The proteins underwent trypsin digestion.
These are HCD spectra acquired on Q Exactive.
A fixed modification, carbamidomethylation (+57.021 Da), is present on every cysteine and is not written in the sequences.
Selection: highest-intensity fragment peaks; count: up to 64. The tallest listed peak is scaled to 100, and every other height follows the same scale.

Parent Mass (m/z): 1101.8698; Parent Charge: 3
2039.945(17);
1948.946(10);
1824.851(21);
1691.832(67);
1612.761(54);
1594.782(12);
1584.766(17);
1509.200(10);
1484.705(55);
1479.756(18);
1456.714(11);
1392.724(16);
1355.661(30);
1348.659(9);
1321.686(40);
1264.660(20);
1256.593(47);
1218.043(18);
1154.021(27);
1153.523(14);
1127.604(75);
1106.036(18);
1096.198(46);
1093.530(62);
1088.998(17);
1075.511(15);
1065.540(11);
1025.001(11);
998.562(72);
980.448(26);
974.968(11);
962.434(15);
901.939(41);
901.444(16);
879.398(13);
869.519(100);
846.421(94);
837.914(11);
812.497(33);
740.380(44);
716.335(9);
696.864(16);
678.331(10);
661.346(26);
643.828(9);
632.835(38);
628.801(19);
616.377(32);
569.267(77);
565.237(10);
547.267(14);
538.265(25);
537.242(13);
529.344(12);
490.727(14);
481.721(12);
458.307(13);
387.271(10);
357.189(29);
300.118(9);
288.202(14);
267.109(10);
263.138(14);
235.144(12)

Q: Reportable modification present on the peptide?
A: Nope.

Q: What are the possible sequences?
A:
- AERPDFYTIYVEQPDSAGHEEGPVSAAVIR: 0.99

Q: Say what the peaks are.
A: [(235.144, "internal-YV-CO"), (263.138, "internal-YV"), (267.109, "internal-HE"), (288.202, "y2"), (300.118, "internal-PDS"), (357.189, "b3"), (387.271, "y3"), (458.307, "y4"), (481.721, "b8-H2O(2+)"), (490.727, "b8(2+)"), (529.344, "y5"), (538.265, "b9-H2O(2+)"), (547.267, "b9(2+)"), (565.237, "internal-PDSAGH"), (569.267, "b5"), (616.377, "y6"), (628.801, "b10(2+)"), (632.835, "y12(2+)"), (661.346, "y13(2+)"), (678.331, "b11(2+)"), (696.864, "y14(2+)"), (716.335, "b6"), (740.380, "y15(2+)"), (812.497, "y8"), (837.914, "y17-NH3(2+)"), (846.421, "y17(2+)"), (869.519, "y9"), (879.398, "b7"), (901.444, "y18-H2O(2+)"), (901.939, "y18-NH3(2+)"), (962.434, "b8-H2O"), (974.968, "y19(2+)"), (980.448, "b8"), (998.562, "y10"), (1065.540, "a9"), (1075.511, "b9-H2O"), (1088.998, "b19(2+)"), (1093.530, "b9"), (1096.198, "parent-NH3(3+)"), (1106.036, "y21(2+)"), (1127.604, "y11"), (1153.523, "b20(2+)"), (1154.021, "b20(2+) 13C"), (1218.043, "b21(2+)"), (1256.593, "b10"), (1264.660, "y12"), (1321.686, "y13"), (1355.661, "b11"), (1392.724, "y14"), (1456.714, "a12"), (1479.756, "y15"), (1484.705, "b12"), (1584.766, "a13"), (1594.782, "y16"), (1612.761, "b13"), (1691.832, "y17"), (1824.851, "b15"), (1948.946, "y19"), (2039.945, "b18")]